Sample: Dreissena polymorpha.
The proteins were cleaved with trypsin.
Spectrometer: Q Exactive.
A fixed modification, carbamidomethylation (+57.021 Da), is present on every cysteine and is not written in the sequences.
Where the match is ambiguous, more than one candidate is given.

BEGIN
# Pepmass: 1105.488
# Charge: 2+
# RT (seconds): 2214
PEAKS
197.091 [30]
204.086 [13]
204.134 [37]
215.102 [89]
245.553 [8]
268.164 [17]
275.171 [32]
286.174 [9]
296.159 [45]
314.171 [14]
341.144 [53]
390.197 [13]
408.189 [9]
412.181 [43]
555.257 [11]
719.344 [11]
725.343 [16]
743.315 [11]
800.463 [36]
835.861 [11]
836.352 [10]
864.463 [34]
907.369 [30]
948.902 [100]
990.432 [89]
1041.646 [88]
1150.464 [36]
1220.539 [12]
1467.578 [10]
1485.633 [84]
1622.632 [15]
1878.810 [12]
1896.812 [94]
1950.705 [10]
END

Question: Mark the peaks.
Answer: 204.134: y2 +GK; 275.171: y3 +A; 390.197: y4 +D; 836.352: y8; 990.432: y10 +PG; 1150.464: y11 +C; 1485.633: y14 +PTH; 743.315: y14++; 835.861: y16++ +NA; 1896.812: y18 +PE; 948.902: y18++; 215.102: b2 +(ac)-AT; 314.171: b3 +V; 725.343: b7; 1220.539: b11; 1878.810: y18-H2O; 197.091: b2-H2O; 296.159: b3-H2O; 286.174: a3; 341.144: internal PEN; 412.181: internal PENA

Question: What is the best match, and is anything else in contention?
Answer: {"(ac)-ATVPENAPTHCPGTESEDAGK": "99%"}

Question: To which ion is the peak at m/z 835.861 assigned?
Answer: m/z: 835.861 | Ion: y16++ | Description: the last 16 residues (NAPTHCPGTESEDAGK), charge 2+